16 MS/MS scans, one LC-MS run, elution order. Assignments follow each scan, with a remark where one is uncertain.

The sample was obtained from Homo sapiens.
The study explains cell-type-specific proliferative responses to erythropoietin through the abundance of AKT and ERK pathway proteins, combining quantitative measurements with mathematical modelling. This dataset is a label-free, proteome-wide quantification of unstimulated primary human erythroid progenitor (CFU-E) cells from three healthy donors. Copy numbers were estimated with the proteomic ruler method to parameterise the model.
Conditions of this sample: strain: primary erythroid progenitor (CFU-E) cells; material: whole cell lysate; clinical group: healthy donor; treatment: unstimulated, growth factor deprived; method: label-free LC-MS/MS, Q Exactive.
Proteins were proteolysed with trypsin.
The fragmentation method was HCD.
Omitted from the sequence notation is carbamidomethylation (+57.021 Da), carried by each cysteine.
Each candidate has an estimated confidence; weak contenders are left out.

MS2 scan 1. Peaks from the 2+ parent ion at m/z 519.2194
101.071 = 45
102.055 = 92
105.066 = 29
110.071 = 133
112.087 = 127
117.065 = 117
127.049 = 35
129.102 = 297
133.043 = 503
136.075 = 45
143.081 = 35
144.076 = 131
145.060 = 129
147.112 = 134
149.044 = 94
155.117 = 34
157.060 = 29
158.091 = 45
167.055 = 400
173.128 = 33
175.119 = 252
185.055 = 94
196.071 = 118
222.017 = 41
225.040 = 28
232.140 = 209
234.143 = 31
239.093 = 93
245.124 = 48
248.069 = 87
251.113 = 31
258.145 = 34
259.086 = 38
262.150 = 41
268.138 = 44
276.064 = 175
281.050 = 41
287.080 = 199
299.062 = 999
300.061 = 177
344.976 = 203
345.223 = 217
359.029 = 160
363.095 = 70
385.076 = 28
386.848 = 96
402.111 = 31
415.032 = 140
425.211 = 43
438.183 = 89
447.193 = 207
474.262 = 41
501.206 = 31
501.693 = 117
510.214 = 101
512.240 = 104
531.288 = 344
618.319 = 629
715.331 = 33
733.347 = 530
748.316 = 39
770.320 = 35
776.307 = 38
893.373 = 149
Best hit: GSCDSGELGR
Confidence in the match: confident, 99%
Share of listed intensity explained: 47%
Fragment assignments: 102.06 imm E, 112.09 imm R-NH3, 117.07 a2, 127.05 b2-H2O, 133.04 imm C(cam), 145.06 b2, 158.09 y1-NH3, 175.12 y1, 232.14 y2, 287.08 b3-H2O, 345.22 y3, 363.10 internal SCD, 402.11 b4-H2O, 438.18 y8-H2O++, 447.19 y8++, 474.26 y4, 510.21 parent-H2O++, 531.29 y5, 618.32 y6, 715.33 y7-H2O, 733.35 y7, 893.37 y8

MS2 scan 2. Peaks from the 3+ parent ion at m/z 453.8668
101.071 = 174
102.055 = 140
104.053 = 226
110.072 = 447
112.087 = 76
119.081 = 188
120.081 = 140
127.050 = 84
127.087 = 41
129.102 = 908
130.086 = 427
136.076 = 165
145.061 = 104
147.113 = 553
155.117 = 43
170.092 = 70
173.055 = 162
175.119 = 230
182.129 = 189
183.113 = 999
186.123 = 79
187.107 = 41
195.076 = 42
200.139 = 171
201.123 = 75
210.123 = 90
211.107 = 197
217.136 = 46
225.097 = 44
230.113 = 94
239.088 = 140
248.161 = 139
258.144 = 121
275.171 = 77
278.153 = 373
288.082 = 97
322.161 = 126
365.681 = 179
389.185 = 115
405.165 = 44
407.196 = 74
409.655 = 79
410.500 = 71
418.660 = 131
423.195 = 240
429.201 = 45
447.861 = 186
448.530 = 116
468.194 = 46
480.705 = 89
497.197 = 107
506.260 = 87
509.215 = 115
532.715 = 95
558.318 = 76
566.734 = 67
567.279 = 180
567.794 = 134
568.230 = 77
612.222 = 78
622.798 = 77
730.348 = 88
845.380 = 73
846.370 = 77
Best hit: QVDGDN(+0.98)SHVEMK
Confidence in the match: confident, 99%
Share of listed intensity explained: 60%
Fragment assignments: 101.07 a1, 102.06 imm E, 104.05 imm M, 110.07 imm H, 129.10 y1-H2O, 130.09 y1-NH3, 145.06 internal DG-CO, 147.11 y1, 173.06 internal DG, 200.14 a2, 210.12 b2-H2O, 211.11 b2-NH3, 225.10 internal SH, 278.15 y2, 288.08 internal DGD, 322.16 y5++, 365.68 y6++, 389.19 y3-H2O, 407.20 y3, 418.66 b8-H2O++, 423.20 y7++, 447.86 parent-H2O+++, 468.19 b9-H2O++, 480.71 y8++, 497.20 b5-H2O, 506.26 y4, 509.22 y9++, 532.72 b10-H2O++, 566.73 y10++, 612.22 b6-H2O, 730.35 y6, 845.38 y7

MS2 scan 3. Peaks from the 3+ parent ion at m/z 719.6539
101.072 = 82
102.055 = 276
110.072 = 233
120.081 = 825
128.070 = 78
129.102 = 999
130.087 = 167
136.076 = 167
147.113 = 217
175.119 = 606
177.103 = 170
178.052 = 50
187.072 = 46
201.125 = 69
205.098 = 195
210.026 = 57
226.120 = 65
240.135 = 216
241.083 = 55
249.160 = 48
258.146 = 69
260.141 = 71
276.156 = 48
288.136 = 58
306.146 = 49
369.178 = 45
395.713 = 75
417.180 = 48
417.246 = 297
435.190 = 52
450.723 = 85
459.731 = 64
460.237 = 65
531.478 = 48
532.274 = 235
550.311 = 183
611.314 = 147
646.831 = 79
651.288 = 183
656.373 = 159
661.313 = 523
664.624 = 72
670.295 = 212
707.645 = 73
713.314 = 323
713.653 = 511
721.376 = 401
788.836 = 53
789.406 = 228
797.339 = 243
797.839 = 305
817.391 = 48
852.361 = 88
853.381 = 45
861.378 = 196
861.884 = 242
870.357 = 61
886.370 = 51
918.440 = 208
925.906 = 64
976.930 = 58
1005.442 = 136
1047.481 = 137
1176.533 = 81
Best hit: FGTEKCEQEEEKEDLER as its M+1 isotope
Confidence in the match: probable, 90%
Share of listed intensity explained: 64%
Fragment assignments: 101.07 imm Q, 102.06 imm E, 120.08 imm F, 175.12 y1, 177.10 a2, 205.10 b2, 240.14 internal EK-H2O, 258.15 internal EK, 288.14 b3-H2O, 306.15 b3, 417.18 b4-H2O, 417.25 y3, 435.19 b4, 450.72 y7-H2O++, 459.73 y7++, 460.24 y7++ isotope, 532.27 y4, 651.29 y15+++, 661.31 y5, 670.30 y16+++, 713.31 parent-H2O+++, 713.65 parent-NH3+++, 788.84 y12-NH3++, 789.41 y6, 797.34 y12++, 797.84 y12++ isotope, 852.36 b7, 861.38 y13++, 861.88 y13++ isotope, 870.36 b14++, 918.44 y7, 925.91 y14++, 1047.48 y8, 1176.53 y9

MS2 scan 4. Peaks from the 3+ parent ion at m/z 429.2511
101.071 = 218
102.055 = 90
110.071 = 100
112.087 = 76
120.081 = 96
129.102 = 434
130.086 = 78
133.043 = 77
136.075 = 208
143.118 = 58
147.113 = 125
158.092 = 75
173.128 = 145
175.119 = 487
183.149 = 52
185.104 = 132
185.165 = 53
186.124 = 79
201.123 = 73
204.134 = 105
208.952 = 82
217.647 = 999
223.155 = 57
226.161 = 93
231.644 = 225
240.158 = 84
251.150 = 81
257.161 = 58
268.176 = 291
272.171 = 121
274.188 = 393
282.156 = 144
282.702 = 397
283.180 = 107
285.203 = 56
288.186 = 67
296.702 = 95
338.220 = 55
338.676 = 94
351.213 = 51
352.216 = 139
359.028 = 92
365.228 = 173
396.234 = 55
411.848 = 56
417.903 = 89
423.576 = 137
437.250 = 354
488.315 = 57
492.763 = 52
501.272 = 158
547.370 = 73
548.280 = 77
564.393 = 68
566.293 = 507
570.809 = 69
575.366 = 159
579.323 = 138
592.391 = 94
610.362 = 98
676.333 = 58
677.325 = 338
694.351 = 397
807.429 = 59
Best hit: KRPPLQEYVR
Confidence in the match: confident, 99%
Share of listed intensity explained: 56%
Fragment assignments: 101.07 imm Q, 102.06 imm E, 112.09 imm R-NH3, 136.08 imm Y, 158.09 y1-NH3, 175.12 y1, 231.64 b4-NH3++, 240.16 b4++, 257.16 y2-NH3, 268.18 b2-NH3, 274.19 y2, 285.20 b2, 288.19 b5-NH3++, 296.70 b5++, 338.68 y5-H2O++, 351.21 internal RPP, 352.22 b6-NH3++, 365.23 b3-NH3, 423.58 parent-NH3+++, 437.25 y3, 492.76 y8-NH3++, 501.27 y8++, 548.28 y4-H2O, 564.39 a5, 566.29 y4, 570.81 y9-NH3++, 575.37 b5-NH3, 579.32 y9++, 592.39 b5, 677.33 y5-NH3, 694.35 y5, 807.43 y6

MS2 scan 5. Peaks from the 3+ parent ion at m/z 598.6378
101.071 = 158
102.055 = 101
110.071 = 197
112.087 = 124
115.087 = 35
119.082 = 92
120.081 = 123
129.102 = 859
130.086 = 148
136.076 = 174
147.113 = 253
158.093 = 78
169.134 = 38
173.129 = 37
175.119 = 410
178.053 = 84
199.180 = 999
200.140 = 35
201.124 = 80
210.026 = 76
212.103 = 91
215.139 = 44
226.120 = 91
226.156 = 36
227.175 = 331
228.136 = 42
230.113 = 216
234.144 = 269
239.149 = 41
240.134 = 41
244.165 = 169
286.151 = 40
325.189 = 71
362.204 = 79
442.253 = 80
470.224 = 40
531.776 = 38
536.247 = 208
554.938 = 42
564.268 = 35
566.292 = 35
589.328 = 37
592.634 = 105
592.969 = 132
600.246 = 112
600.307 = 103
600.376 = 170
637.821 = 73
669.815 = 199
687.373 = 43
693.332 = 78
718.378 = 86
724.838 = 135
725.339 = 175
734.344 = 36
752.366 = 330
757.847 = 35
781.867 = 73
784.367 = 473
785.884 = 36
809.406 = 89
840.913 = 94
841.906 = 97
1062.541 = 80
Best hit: LLTQM(+15.99)ESEKENLQSK
Confidence in the match: confident, 99%
Share of listed intensity explained: 62%
Fragment assignments: 101.07 imm Q, 102.06 imm E, 129.10 y1-H2O, 130.09 y1-NH3, 147.11 y1, 199.18 a2, 200.14 internal NL-CO, 212.10 internal TQ-H2O, 215.14 internal LT, 227.18 b2, 228.14 internal NL, 230.11 internal TQ, 234.14 y2, 362.20 y3, 531.78 y9++, 589.33 y5, 592.63 parent-H2O+++, 592.97 parent-NH3+++, 669.82 y11++, 718.38 y6, 724.84 y12-H2O++, 725.34 y12-NH3++, 752.37 y13-CH4SO++, 784.37 y13++, 840.91 y14++, 1062.54 y9

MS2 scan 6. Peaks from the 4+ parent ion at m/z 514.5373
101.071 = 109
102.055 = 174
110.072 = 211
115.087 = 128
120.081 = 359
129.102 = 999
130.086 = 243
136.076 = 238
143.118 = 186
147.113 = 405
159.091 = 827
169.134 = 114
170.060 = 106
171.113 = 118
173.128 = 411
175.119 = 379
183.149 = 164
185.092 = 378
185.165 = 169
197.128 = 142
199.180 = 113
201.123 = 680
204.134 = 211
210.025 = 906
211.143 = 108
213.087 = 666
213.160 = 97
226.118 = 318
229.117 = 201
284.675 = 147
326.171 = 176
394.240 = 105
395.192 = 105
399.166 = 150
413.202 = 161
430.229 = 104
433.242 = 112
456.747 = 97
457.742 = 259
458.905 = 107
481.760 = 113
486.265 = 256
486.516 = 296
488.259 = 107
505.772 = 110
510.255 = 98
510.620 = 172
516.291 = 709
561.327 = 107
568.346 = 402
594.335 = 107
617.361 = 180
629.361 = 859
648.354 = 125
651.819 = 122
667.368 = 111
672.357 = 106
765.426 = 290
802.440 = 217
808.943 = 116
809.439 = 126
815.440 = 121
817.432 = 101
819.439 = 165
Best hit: LPDLSPVENKEHKPGPIGK
Confidence in the match: probable, 90%
Share of listed intensity explained: 30%
Fragment assignments: 102.06 imm E, 110.07 imm H, 129.10 y1-H2O, 130.09 y1-NH3, 147.11 y1, 183.15 a2, 204.13 y2, 211.14 b2, 284.68 y6++, 326.17 b3, 486.27 y18++++, 486.52 y18++++ isotope, 510.62 y14+++, 568.35 y6, 594.34 y11-NH3++, 667.37 y12++, 765.43 y14++, 808.94 y15++, 809.44 y15++ isotope

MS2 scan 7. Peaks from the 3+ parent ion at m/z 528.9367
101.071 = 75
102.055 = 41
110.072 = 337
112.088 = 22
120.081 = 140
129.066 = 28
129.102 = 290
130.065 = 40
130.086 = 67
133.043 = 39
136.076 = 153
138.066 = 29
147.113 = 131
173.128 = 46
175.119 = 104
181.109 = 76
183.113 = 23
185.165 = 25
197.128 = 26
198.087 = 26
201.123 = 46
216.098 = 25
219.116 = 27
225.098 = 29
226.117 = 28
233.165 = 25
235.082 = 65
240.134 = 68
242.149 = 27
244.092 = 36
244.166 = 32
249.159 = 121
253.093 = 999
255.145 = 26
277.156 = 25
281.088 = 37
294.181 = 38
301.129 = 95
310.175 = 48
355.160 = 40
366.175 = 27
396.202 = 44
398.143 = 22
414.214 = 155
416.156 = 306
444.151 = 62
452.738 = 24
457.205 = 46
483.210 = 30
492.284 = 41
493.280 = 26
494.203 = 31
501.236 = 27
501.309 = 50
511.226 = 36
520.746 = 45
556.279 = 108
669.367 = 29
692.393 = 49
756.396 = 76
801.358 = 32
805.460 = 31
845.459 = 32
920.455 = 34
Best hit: EKDQLSQSIVM(+15.99)YK
Confidence in the match: confident, 99%
Share of listed intensity explained: 26%
Fragment assignments: 101.07 imm Q, 102.06 a1, 129.10 y1-H2O, 130.09 y1-NH3, 136.08 imm Y, 147.11 y1, 240.13 b2-H2O, 310.18 y2, 355.16 b3-H2O, 457.21 y3, 492.28 y4-CH4SO, 501.24 b4, 556.28 y4, 669.37 y5, 692.39 y6-CH4SO, 756.40 y6

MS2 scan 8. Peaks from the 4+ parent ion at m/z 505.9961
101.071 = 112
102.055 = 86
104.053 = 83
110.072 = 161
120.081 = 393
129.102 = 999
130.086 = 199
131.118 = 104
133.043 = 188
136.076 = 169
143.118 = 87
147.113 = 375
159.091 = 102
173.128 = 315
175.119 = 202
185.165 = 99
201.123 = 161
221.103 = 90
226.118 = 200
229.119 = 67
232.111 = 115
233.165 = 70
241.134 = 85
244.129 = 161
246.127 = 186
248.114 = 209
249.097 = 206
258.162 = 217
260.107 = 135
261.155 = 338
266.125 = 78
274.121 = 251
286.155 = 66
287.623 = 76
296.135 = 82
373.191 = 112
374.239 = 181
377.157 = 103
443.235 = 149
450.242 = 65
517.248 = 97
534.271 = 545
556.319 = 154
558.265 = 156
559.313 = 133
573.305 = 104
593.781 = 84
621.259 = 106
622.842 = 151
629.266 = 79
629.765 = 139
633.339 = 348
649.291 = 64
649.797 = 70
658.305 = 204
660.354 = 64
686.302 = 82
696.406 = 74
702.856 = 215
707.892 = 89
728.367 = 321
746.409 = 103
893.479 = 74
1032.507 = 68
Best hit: QHQNTM(+15.99)EDKFIVCLNK
Confidence in the match: confident, 99%
Share of listed intensity explained: 51%
Fragment assignments: 101.07 a1, 102.06 imm E, 104.05 imm M, 110.07 imm H, 120.08 imm F, 129.10 y1-H2O, 130.09 y1-NH3, 133.04 imm C(cam), 147.11 y1, 244.13 y2-NH3, 248.11 b2-H2O, 249.10 b2-NH3, 261.16 y2, 266.13 b2, 296.14 b5-H2O++, 373.19 internal IVC, 374.24 y3, 377.16 b3-NH3, 517.25 y4-NH3, 534.27 y4, 629.27 b10-H2O++, 629.77 b10-NH3++, 633.34 y5, 686.30 b11-NH3++

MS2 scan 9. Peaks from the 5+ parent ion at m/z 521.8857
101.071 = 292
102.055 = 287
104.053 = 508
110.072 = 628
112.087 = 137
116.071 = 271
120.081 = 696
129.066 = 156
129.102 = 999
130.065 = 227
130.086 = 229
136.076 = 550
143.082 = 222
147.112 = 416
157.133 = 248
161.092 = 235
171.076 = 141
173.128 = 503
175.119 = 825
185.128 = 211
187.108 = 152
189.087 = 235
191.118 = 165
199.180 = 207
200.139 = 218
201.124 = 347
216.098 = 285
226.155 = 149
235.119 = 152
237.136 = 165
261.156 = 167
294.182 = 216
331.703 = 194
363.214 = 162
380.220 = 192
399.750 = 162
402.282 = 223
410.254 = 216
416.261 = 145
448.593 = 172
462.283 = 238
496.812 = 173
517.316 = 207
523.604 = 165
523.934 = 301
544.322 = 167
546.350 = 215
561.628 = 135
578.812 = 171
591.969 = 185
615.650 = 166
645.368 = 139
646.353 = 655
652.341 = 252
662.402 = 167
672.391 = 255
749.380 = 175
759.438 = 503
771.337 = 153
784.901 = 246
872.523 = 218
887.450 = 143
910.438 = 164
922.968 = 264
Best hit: KPHVVTVAGENRDAQMLIEDVKR
Confidence in the match: confident, 99%
Share of listed intensity explained: 38%
Fragment assignments: 101.07 imm Q, 102.06 imm E, 104.05 imm M, 110.07 imm H, 112.09 imm R-NH3, 175.12 y1, 226.16 b2, 331.70 b6++, 363.21 b3, 380.22 y6++, 402.28 y3, 462.28 b4, 544.32 b5-NH3, 591.97 y15+++, 615.65 y16+++, 645.37 b6-NH3, 646.35 y5, 662.40 b6, 759.44 y6, 872.52 y7, 887.45 y15++, 922.97 y16++

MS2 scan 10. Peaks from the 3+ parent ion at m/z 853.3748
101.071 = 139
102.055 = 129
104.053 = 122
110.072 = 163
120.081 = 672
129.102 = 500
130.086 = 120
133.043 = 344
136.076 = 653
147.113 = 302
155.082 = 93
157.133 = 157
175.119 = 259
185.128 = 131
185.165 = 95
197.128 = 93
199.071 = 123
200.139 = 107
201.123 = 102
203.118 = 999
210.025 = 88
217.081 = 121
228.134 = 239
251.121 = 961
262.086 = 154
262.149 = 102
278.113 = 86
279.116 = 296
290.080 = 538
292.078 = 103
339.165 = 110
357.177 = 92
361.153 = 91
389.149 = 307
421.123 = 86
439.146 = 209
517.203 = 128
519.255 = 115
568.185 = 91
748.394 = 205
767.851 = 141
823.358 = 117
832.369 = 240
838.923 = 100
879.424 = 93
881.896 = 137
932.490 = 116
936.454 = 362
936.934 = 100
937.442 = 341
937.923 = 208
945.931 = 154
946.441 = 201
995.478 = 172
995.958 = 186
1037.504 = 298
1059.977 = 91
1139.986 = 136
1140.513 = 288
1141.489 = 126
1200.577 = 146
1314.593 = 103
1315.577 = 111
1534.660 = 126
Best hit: FMCEVQVEGYNYTGMGNSTNKK as its M+1 isotope
Confidence in the match: possible, 60%
Close rivals: FMCEVQ(+0.98)VEGYNYTGMGNSTNKK - unlikely, 30%
Either deamidation, or the instrument picked a heavier isotope.
Fragment assignments for the leading candidate: 101.07 imm Q, 102.06 imm E, 104.05 imm M, 120.08 imm F, 129.10 y1-H2O, 130.09 y1-NH3, 133.04 imm C(cam), 136.08 imm Y, 147.11 y1, 200.14 internal VQ-CO, 228.13 internal VQ, 251.12 a2, 262.09 internal CE-CO, 278.11 internal YN, 279.12 b2, 290.08 internal CE, 292.08 internal MC, 339.17 internal EVQ-H2O, 357.18 internal EVQ, 389.15 internal CEV, 421.12 internal MCE, 439.15 b3, 517.20 internal CEVQ, 519.26 y10++, 568.19 b4, 748.39 y7, 767.85 y14++, 823.36 y15-H2O++, 832.37 y15++, 879.42 y8, 881.90 y16++, 936.45 y9, 936.93 y17-H2O++, 937.44 y17-H2O++ isotope, 945.93 y17++, 946.44 y17++ isotope, 995.48 y18++, 1037.50 y10, 1059.98 y19++, 1139.99 y20++, 1200.58 y11, 1314.59 y12

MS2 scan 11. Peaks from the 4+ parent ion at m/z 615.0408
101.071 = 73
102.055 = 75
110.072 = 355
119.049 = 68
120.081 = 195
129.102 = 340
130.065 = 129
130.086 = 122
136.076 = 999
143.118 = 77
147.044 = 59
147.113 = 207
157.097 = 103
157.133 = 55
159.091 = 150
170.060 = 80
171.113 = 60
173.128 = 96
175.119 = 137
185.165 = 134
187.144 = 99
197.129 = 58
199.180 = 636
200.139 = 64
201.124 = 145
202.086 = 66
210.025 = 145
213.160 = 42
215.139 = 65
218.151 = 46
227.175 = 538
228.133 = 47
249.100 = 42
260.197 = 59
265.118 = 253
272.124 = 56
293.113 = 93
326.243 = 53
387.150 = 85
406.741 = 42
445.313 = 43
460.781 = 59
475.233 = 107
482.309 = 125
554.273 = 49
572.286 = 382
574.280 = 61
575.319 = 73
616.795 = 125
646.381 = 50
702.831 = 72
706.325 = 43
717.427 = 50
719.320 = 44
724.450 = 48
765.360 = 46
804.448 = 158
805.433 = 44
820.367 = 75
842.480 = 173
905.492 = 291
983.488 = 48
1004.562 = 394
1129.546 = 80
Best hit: YEDTQHILCHLNITM(+15.99)PPCAK
Confidence in the match: probable, 90%
Share of listed intensity explained: 39%
Fragment assignments: 101.07 imm Q, 102.06 imm E, 110.07 imm H, 129.10 y1-H2O, 130.09 y1-NH3, 136.08 imm Y, 147.11 y1, 200.14 y2-H2O, 201.12 y2-NH3, 218.15 y2, 265.12 a2, 293.11 b2, 475.23 y4, 572.29 y5, 719.32 y6, 765.36 y19+++, 820.37 y7

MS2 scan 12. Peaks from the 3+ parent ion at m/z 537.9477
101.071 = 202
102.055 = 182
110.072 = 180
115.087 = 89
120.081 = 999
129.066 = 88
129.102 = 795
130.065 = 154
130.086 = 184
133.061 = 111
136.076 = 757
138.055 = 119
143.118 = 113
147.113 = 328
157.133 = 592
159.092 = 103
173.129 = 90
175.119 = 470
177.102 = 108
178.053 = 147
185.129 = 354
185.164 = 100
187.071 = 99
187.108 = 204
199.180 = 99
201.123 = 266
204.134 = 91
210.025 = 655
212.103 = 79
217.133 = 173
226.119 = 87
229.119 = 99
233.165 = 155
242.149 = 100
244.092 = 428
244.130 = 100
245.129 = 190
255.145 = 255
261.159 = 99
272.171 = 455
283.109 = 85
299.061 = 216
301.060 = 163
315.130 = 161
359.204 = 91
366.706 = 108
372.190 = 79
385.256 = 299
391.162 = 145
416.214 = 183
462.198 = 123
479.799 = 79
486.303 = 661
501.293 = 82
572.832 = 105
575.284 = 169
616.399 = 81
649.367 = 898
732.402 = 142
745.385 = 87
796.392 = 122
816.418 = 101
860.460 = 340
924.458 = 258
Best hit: IADQFLGAM(+15.99)YTLPR
Confidence in the match: confident, 99%
Share of listed intensity explained: 58%
Fragment assignments: 101.07 imm Q, 120.08 imm F, 129.07 internal GA, 136.08 imm Y, 157.13 a2, 175.12 y1, 185.13 b2, 187.07 internal AD, 233.17 internal FL-CO, 242.15 internal LGA, 244.09 internal DQ, 255.15 y2-NH3, 261.16 internal FL, 272.17 y2, 315.13 internal ADQ, 385.26 y3, 391.16 internal DQF, 462.20 internal ADQF, 486.30 y4, 575.28 b5, 649.37 y5, 732.40 y6-CH4SO, 745.39 b7, 796.39 y6, 816.42 b8, 860.46 y8-CH4SO, 924.46 y8

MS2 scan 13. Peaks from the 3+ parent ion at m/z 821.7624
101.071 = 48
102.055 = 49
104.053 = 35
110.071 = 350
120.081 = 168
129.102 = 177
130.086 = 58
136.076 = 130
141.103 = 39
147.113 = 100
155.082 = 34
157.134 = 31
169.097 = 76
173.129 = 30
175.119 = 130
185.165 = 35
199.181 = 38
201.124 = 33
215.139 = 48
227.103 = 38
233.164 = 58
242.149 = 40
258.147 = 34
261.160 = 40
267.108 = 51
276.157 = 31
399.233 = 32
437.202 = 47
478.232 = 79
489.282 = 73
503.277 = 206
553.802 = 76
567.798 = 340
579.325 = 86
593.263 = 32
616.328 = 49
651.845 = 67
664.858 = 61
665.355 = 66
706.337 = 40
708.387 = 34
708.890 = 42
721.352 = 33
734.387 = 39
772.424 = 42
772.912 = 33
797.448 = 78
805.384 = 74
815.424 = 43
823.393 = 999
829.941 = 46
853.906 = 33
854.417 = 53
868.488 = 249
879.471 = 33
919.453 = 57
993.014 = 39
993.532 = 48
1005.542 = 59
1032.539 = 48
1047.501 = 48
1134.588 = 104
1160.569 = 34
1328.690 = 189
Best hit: RLEGELVAHEPAIQNVLDMAEK as its M+1 isotope
Confidence in the match: probable, 90%
Share of listed intensity explained: 56%
Fragment assignments: 101.07 imm Q, 102.06 imm E, 104.05 imm M, 110.07 imm H, 129.10 y1-H2O, 130.09 y1-NH3, 141.10 internal PA-CO, 147.11 y1, 169.10 internal PA, 227.10 internal EP, 242.15 internal IQ, 258.15 y2-H2O, 267.11 internal HE, 276.16 y2, 399.23 b3, 478.23 y4, 503.28 b9++, 567.80 b10++, 593.26 y5, 616.33 b11++, 651.85 b12++, 664.86 y12++, 665.36 y12++ isotope, 706.34 y6, 708.39 b13++, 708.89 b13++ isotope, 772.42 b14++, 797.45 b7, 815.42 parent-H2O+++, 868.49 b8, 919.45 y8, 993.01 b18++, 1005.54 b9, 1032.54 y19++, 1047.50 y9, 1134.59 b10, 1328.69 y12

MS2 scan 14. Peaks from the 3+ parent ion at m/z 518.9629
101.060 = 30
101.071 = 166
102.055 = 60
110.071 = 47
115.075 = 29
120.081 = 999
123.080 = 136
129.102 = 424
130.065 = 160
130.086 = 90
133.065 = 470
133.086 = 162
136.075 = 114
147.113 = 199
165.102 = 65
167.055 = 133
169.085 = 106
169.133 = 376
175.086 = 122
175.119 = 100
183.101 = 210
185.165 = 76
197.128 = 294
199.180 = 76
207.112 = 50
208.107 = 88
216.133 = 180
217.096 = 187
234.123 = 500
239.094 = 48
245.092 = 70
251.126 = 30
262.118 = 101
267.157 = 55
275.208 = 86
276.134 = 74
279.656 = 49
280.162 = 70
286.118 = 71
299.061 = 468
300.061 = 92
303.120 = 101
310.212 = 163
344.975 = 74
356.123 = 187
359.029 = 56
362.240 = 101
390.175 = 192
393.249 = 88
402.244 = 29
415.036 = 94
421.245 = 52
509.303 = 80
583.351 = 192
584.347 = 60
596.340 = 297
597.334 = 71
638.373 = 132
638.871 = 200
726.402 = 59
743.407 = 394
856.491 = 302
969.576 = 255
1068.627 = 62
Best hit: NFQPVIIFSFSKK
Confidence in the match: confident, 99%
Share of listed intensity explained: 58%
Fragment assignments: 101.07 imm Q, 120.08 imm F, 129.10 y1-H2O, 130.09 y1-NH3, 147.11 y1, 169.13 internal PV-CO, 197.13 internal PV, 216.13 internal SK, 234.12 a2, 245.09 b2-NH3, 262.12 b2, 275.21 y2, 276.13 internal FQ, 310.21 internal PVI, 362.24 y3, 390.18 b3, 509.30 y4, 583.35 y10++, 596.34 y5, 638.37 y11-H2O++, 638.87 y11-NH3++, 743.41 y6, 856.49 y7, 969.58 y8

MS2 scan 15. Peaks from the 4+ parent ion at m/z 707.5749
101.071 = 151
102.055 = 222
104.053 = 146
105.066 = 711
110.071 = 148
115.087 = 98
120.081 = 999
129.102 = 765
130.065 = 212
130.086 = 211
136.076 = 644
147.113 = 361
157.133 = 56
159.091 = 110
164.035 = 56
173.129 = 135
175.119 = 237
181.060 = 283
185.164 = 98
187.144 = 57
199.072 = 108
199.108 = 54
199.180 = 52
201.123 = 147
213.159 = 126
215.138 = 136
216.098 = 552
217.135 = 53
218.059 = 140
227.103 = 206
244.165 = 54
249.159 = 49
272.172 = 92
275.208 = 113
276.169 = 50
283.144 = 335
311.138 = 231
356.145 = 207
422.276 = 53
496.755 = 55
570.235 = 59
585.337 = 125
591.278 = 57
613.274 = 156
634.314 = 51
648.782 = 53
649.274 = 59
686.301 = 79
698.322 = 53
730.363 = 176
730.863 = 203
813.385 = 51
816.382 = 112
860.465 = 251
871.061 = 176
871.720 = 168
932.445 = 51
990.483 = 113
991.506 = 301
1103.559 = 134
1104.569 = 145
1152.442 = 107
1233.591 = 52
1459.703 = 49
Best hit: SQGCNDEYKLGDPEELMFQYFKK as its M+1 isotope
Confidence in the match: probable, 90%
Share of listed intensity explained: 63%
Fragment assignments: 101.07 imm Q, 102.06 imm E, 104.05 imm M, 120.08 imm F, 129.10 y1-H2O, 130.09 y1-NH3, 136.08 imm Y, 147.11 y1, 199.07 b2-NH3, 199.11 internal PE-CO, 216.10 b2, 218.06 internal GC, 227.10 internal PE, 275.21 y2, 276.17 internal FK, 283.14 internal YF-CO, 311.14 internal YF, 356.15 internal PEE, 422.28 y3, 570.24 internal MFQY, 585.34 y4, 730.36 y11++, 730.86 y11++ isotope, 816.38 y13++, 860.47 y6, 871.06 y21+++, 991.51 y7, 1104.57 y8, 1459.70 y11

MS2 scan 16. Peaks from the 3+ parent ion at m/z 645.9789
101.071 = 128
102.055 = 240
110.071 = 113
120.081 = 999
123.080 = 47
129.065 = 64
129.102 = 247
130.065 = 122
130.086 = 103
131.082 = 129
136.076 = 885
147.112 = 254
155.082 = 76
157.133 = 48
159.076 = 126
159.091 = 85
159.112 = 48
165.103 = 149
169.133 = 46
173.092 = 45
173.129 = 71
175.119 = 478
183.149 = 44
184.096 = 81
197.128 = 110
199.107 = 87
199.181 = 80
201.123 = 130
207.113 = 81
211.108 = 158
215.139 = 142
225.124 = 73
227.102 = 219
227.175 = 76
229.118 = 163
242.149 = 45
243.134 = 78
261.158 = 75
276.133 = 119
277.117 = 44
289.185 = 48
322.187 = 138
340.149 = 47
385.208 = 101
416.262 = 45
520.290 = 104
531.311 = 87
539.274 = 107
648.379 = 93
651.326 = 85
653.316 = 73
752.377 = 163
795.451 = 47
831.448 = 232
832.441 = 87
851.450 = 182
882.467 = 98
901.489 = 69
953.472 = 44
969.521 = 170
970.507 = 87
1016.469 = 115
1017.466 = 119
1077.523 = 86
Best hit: ELDLSDANPEVTMTMLR as its M+1 isotope
Confidence in the match: probable, 90%
Share of listed intensity explained: 19%
Fragment assignments: 102.06 a1, 175.12 y1, 215.14 a2, 225.12 b2-H2O, 243.13 b2, 340.15 b3-H2O, 520.29 y4, 539.27 y9++, 651.33 y5, 752.38 y6, 851.45 y7